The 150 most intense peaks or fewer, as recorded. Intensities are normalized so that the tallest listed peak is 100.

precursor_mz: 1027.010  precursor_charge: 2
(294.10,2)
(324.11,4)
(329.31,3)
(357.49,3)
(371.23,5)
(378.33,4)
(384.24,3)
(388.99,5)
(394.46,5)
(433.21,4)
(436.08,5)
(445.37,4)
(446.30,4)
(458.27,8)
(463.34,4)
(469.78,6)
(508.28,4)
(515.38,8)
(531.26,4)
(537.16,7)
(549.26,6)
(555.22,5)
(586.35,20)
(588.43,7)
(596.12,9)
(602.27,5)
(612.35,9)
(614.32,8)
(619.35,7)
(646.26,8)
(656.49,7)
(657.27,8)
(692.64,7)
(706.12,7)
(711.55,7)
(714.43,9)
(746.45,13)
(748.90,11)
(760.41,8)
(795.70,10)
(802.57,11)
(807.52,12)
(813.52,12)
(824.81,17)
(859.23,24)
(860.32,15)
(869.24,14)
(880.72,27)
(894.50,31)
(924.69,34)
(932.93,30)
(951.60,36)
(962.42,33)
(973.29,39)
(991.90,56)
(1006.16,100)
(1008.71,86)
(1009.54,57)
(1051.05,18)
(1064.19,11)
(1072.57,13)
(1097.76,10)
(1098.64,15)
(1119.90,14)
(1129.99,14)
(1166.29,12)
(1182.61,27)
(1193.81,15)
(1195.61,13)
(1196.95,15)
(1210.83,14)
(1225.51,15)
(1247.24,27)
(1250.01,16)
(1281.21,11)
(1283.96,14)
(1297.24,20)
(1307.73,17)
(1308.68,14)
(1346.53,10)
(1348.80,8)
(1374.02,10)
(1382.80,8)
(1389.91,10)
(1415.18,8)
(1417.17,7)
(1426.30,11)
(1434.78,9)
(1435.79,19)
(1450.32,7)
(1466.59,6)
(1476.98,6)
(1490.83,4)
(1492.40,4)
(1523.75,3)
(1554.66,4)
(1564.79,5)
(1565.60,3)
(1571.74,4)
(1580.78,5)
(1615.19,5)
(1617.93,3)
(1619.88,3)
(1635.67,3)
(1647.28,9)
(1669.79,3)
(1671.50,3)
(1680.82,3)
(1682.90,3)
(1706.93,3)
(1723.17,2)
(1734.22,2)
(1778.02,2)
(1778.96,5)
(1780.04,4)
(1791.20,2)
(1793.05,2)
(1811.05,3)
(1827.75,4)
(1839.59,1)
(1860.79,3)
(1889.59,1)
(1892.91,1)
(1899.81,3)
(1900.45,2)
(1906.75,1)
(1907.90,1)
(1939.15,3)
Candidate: (cam)-FDLALEYGNLDVALDEAK
ID confidence: 30%
Runners-up: none of these (70%)
Neutral mass: 2052.005 Da
Fragment assignments:
329.31,y3-H2O+
433.21,b3+
646.26,y6+
746.45,b6+
924.69,y17++
973.29,y9+
1193.81,b10+
1307.73,y12+
1706.93,b15+
1906.75,b17+
1907.90,b17+ M+1

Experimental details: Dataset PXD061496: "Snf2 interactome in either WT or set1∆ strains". Derived from Saccharomyces cerevisiae. Sample conditions: material: Snf2-GFP affinity purification; extract: GFP nanobody pull-down, in-gel trypsin digest. Enzyme used for proteolysis: trypsin. The instrument in this experiment was Orbitrap Fusion. Fragment masses are of low resolution, good to about 0.5 m/z.